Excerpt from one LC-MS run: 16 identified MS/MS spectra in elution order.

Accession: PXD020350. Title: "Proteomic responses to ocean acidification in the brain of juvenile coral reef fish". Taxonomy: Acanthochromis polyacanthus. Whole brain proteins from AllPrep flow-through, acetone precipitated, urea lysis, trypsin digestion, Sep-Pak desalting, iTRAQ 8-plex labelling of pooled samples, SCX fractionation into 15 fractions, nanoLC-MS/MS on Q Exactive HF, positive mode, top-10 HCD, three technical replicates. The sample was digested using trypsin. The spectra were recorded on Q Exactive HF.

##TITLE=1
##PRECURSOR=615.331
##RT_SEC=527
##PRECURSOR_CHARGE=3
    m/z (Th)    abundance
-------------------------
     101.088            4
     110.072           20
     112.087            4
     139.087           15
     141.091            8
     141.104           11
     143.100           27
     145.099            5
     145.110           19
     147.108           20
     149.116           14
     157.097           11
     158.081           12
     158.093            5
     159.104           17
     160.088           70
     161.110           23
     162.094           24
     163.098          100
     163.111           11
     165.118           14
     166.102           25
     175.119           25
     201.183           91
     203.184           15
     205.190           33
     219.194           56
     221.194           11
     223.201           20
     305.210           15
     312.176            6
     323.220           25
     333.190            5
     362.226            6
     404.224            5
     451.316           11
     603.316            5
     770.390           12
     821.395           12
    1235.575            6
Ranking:
1) [iTRAQ8plex]-GGGK[iTRAQ8plex]DMSAQATGR	probable, 90%
Fragment assignments:
112.087	immonium R-17
158.093	y1-17
175.119	y1
305.210	tag ion
333.190	y3
404.224	y4
603.316	y6
821.395	y8

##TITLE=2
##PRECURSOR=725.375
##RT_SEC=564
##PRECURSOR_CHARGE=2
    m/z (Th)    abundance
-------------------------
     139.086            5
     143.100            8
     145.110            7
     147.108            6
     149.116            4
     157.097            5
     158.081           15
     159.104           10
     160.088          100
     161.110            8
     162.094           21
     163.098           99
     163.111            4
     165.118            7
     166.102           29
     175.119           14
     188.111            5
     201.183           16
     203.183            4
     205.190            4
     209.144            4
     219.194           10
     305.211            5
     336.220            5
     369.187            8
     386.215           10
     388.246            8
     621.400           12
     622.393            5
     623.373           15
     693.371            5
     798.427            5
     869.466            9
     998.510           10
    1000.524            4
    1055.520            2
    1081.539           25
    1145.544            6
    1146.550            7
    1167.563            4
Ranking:
1) [iTRAQ8plex]-M[Oxidation]EAANVQPNR	probable, 90%
Fragment assignments:
175.119	y1
369.187	y3-17
386.215	y3
798.427	y7
869.466	y8
998.510	y9

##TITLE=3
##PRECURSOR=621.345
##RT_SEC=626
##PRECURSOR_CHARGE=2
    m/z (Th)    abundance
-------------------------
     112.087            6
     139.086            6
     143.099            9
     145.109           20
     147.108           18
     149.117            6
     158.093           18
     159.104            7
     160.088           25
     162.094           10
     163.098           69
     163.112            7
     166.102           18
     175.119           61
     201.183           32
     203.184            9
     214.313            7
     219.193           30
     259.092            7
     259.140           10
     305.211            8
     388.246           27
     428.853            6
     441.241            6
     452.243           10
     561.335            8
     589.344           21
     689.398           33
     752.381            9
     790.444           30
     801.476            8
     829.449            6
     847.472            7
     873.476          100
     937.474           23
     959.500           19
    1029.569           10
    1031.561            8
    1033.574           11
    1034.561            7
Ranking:
1) [iTRAQ8plex]-M[Oxidation]TQALTTR	secure, 99%
Fragment assignments:
112.087	immonium R-17
158.093	y1-17
175.119	y1
259.140	y2-17
305.211	tag ion
452.243	b1
561.335	y5
589.344	p-64(2+)
689.398	y6
752.381	b4
790.444	y7
801.476	b5-64
847.472	b5-18

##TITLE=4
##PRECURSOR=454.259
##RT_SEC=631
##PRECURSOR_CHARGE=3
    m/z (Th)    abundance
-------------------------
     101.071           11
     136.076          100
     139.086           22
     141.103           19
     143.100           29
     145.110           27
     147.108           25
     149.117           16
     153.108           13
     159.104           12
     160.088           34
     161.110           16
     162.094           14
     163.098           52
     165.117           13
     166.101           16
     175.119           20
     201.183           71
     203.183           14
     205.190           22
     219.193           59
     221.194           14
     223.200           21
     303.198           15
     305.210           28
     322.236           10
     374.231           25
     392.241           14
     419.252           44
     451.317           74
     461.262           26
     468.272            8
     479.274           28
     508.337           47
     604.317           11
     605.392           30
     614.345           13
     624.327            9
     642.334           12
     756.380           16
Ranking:
1) [iTRAQ8plex]-SSYNPGK[iTRAQ8plex]	secure, 99%
Fragment assignments:
136.076	immonium Y
303.198	y3(2+)
305.210	tag ion
392.241	b1
451.317	y1
461.262	b2-18
479.274	b2
508.337	y2
605.392	y3
614.345	a3
624.327	b3-18
642.334	b3
756.380	b4

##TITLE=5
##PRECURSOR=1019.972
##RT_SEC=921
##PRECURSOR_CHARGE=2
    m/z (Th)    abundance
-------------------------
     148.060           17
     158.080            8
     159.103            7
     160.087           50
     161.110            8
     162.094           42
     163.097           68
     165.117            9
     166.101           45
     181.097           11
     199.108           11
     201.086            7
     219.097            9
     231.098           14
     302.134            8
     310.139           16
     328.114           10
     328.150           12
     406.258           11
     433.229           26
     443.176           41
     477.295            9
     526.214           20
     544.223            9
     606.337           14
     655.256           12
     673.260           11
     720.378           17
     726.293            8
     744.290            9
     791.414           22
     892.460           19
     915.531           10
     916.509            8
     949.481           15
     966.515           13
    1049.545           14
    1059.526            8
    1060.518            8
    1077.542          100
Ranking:
1) [iTRAQ8plex]-TAENATGQPTEDTEAAE	secure, 99%
Fragment assignments:
148.060	y1
201.086	y2-18
219.097	y2
302.134	int TEA
310.139	int PTE-18
328.150	int PTE
406.258	b1
443.176	int PTED
477.295	b2
544.223	int PTEDT
606.337	b3
673.260	int PTEDTE
720.378	b4
791.414	b5
892.460	b6
949.481	b7
1049.545	a8
1059.526	b8-18
1060.518	b8-17
1077.542	b8

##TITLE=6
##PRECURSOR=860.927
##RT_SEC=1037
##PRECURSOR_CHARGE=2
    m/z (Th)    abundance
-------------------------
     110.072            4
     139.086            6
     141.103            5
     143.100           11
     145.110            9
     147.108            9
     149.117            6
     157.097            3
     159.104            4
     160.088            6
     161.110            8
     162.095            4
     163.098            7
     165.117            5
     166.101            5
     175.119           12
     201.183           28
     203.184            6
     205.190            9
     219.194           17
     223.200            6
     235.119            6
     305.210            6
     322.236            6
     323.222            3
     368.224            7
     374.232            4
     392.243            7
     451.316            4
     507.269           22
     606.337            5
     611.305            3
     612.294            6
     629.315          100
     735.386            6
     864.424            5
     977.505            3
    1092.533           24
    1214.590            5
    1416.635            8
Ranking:
1) [iTRAQ8plex]-SDVEELDPHGYR	secure, 99%
Fragment assignments:
110.072	immonium H
175.119	y1
235.119	int PH
305.210	tag ion
392.243	b1
507.269	b2
606.337	b3
612.294	y5-17
629.315	y5
735.386	b4
864.424	b5
977.505	b6
1092.533	b7
1214.590	y10

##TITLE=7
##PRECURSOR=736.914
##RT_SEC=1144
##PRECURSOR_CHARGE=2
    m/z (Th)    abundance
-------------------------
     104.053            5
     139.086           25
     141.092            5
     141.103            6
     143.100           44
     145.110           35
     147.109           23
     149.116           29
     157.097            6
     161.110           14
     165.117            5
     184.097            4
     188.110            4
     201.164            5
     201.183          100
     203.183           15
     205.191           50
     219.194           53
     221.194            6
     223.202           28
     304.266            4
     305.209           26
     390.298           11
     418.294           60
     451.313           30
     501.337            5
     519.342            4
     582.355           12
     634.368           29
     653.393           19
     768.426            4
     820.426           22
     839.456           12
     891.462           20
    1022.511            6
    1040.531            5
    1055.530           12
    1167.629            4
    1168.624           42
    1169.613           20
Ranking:
1) [iTRAQ8plex]-LTDADAMK[iTRAQ8plex]	secure, 99%
Fragment assignments:
104.053	immonium M
305.209	tag ion
390.298	a1
418.294	b1
451.313	y1
501.337	b2-18
519.342	b2
582.355	y2
634.368	b3
653.393	y3
768.426	y4
820.426	b5
839.456	y5
891.462	b6
1022.511	b7
1055.530	y7

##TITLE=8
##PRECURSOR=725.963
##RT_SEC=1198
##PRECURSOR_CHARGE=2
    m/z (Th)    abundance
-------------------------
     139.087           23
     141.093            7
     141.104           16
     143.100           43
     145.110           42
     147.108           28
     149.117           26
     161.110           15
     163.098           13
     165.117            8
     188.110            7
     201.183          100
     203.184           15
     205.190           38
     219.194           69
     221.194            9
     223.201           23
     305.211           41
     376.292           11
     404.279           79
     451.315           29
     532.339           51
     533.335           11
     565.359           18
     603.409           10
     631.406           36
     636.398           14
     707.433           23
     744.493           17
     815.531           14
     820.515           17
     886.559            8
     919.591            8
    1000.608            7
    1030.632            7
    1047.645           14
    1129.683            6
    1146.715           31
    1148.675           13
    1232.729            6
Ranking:
1) [iTRAQ8plex]-VQVIAANK[iTRAQ8plex]	secure, 99%
Fragment assignments:
305.211	tag ion
404.279	b1
451.315	y1
532.339	b2
565.359	y2
603.409	a3
631.406	b3
636.398	y3
707.433	y4
744.493	b4
815.531	b5
820.515	y5
886.559	b6
919.591	y6
1000.608	b7
1047.645	y7

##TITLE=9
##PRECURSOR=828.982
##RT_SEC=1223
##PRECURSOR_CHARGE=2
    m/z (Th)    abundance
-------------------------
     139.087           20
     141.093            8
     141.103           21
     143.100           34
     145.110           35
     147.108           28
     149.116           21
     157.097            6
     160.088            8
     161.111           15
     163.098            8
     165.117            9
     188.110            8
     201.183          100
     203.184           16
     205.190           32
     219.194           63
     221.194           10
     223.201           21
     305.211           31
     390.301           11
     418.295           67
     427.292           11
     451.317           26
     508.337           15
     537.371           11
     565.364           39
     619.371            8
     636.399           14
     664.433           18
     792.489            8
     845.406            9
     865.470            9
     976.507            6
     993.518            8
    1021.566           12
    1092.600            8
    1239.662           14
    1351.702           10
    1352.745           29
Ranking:
1) [iTRAQ8plex]-LFVQNDQGK[iTRAQ8plex]	secure, 99%
Fragment assignments:
305.211	tag ion
390.301	a1
418.295	b1
451.317	y1
508.337	y2
537.371	a2
565.364	b2
619.371	y3-17
636.399	y3
664.433	b3
792.489	b4
865.470	y5
976.507	y6-17
993.518	y6
1021.566	b6
1092.600	y7
1239.662	y8

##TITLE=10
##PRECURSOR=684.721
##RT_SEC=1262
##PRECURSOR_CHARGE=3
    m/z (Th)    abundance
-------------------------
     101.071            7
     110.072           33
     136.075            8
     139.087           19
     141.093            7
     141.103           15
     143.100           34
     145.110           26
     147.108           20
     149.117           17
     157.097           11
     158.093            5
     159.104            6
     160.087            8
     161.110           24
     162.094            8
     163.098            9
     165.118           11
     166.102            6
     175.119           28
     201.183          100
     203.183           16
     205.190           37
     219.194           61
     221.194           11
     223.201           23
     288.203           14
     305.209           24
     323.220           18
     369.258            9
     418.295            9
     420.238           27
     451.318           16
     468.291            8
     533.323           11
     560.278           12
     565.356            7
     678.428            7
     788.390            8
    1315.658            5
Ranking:
1) [iTRAQ8plex]-K[iTRAQ8plex]LGELDLDEQQR	probable, 90%
Fragment assignments:
101.071	immonium Q
158.093	y1-17
175.119	y1
369.258	b1(2+)
560.278	y4
788.390	y6
1315.658	y11

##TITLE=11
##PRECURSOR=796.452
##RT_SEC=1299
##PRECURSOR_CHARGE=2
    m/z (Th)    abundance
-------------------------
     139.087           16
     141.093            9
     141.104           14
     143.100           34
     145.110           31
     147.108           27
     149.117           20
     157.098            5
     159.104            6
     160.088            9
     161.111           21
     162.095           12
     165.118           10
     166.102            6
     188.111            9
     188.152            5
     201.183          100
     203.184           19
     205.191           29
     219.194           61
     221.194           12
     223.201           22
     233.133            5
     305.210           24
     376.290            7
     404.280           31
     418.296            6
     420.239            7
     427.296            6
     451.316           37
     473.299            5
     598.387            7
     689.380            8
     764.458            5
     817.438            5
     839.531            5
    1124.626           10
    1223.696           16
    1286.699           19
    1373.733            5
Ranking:
1) [iTRAQ8plex]-VSM[Oxidation]DQLFK[iTRAQ8plex]	probable, 90%
Fragment assignments:
305.210	tag ion
376.290	a1
404.280	b1
451.316	y1
473.299	b2-18
598.387	y2
689.380	b4-64
764.458	p-64(2+)
817.438	b5-64
839.531	y4
1124.626	y7-64

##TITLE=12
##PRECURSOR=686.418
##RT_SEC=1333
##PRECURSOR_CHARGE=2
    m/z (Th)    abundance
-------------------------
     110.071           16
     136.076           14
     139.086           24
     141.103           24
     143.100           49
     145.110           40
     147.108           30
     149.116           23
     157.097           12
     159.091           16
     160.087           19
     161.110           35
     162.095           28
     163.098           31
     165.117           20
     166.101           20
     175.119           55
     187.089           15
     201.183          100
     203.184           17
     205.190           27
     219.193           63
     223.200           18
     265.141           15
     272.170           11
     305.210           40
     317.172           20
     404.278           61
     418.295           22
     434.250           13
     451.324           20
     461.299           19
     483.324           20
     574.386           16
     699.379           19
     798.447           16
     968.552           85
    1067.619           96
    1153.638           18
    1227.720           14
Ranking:
1) [iTRAQ8plex]-VGLVSSGPPVR	secure, 99%
Fragment assignments:
175.119	y1
404.278	b1
461.299	b2
574.386	b3
699.379	y7
798.447	y8
968.552	y10

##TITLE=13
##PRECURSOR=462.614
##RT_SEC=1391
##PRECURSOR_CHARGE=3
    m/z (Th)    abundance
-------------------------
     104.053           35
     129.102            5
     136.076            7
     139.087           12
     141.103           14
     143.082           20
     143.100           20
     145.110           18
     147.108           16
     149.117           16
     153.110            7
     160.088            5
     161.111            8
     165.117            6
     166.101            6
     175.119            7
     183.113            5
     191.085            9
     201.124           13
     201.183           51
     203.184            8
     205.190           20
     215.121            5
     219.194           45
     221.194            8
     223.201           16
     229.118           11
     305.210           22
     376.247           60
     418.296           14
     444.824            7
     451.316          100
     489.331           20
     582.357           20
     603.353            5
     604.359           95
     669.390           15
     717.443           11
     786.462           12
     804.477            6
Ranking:
1) [iTRAQ8plex]-ALDLSMK[iTRAQ8plex]	secure, 99%
Fragment assignments:
104.053	immonium M
183.113	int LS-18
201.124	int LS
229.118	int LD
305.210	tag ion
376.247	b1
451.316	y1
489.331	b2
582.357	y2
604.359	b3
669.390	y3
717.443	b4
786.462	b5-18
804.477	b5

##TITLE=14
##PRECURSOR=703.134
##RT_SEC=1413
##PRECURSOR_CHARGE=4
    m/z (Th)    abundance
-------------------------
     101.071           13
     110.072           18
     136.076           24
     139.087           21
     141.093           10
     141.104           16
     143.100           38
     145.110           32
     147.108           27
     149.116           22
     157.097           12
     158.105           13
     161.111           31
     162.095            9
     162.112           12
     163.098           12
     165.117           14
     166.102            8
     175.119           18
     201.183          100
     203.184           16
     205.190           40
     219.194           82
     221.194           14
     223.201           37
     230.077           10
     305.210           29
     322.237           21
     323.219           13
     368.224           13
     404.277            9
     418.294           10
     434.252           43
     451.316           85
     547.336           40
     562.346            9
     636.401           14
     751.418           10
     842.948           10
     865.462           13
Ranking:
1) [iTRAQ8plex]-ELPTYK[iTRAQ8plex]DNDFINDGQK[iTRAQ8plex]	probable, 90%
Fragment assignments:
101.071	immonium Q
136.076	immonium Y
305.210	tag ion
434.252	b1
451.316	y1
547.336	b2
562.346	y2-17
751.418	y4
842.948	b9(2+)
865.462	y5

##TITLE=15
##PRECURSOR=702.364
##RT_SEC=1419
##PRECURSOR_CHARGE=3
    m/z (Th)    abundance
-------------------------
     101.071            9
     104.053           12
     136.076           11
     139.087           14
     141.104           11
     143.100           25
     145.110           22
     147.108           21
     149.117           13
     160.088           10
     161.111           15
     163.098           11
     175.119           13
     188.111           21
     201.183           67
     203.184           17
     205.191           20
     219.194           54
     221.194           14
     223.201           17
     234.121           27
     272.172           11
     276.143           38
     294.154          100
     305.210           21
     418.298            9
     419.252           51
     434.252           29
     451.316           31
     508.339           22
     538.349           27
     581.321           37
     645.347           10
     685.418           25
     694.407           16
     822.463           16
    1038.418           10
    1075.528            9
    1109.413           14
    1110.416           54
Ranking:
1) [iTRAQ8plex]-NPESNTAGMDVFSK[iTRAQ8plex]	probable, 90%
Fragment assignments:
104.053	immonium M
305.210	tag ion
419.252	b1
451.316	y1
538.349	y2
645.347	b3
685.418	y3
1075.528	b8

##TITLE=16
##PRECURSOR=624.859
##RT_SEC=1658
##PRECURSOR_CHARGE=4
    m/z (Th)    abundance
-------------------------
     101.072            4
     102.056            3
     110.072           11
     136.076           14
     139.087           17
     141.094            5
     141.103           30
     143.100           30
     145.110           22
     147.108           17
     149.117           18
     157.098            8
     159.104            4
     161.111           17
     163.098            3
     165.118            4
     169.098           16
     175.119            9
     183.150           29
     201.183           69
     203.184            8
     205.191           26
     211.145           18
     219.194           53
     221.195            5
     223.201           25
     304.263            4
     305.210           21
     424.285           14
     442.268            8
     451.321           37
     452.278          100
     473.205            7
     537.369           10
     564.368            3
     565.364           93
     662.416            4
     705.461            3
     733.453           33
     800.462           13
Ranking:
1) [iTRAQ8plex]-FIPAPLM[Oxidation]DM[Oxidation]FNK[iTRAQ8plex]K[iTRAQ8plex]	probable, 90%
Fragment assignments:
305.210	tag ion
424.285	a1
451.321	y1
452.278	b1
473.205	int PLM[Oxidation]D
537.369	a2
565.364	b2
662.416	b3
705.461	a4
733.453	b4